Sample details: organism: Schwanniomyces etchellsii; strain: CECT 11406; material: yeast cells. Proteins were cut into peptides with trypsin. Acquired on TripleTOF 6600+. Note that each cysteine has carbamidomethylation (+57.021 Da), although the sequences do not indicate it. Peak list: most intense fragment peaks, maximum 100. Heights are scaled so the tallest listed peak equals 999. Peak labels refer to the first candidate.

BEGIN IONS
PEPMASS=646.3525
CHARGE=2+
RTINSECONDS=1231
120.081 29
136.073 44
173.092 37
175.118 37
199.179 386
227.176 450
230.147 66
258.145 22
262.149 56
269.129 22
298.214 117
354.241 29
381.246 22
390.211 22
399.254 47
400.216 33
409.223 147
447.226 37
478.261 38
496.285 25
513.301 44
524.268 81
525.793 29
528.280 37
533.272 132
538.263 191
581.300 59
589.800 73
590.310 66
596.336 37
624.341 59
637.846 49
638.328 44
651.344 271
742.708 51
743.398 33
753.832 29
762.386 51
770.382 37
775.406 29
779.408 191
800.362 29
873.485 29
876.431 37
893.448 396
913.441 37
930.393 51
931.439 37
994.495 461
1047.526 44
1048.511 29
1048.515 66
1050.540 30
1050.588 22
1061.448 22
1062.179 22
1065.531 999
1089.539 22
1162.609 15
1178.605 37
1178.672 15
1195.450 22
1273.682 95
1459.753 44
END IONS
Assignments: 175.12 y1 +R, 262.15 y2 +S, 409.22 y3 +F, 538.26 y4 +E, 651.34 y5 +L, 779.41 y6 +Q, 390.21 y6++, 893.45 y7 +N, 447.23 y7++, 994.50 y8 +T, 1065.53 y9 +A, 533.27 y9++, 1178.61 y10 +L, 589.80 y10++, 227.18 b2 +LL, 298.21 b3 +A, 399.25 b4 +T, 513.30 b5 +N, 762.39 y6-NH3, 876.43 y7-NH3, 1047.53 y9-H2O, 1048.51 y9-NH3, 524.27 y9-H2O++, 581.30 y10-NH3++, 381.25 b4-H2O, 496.29 b5-NH3, 624.34 b6-NH3, 199.18 a2, 637.85 parent-NH3++, 173.09 int AT, 400.22 int LATN, 120.08 F immonium
Sequence: LLATNQLEFSR [99%]
Formula: C57H94N16O18
Share of listed intensity explained: 80%
Cleavages seen: 10 of 10
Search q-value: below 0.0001
Measured neutral mass: 1290.690 Da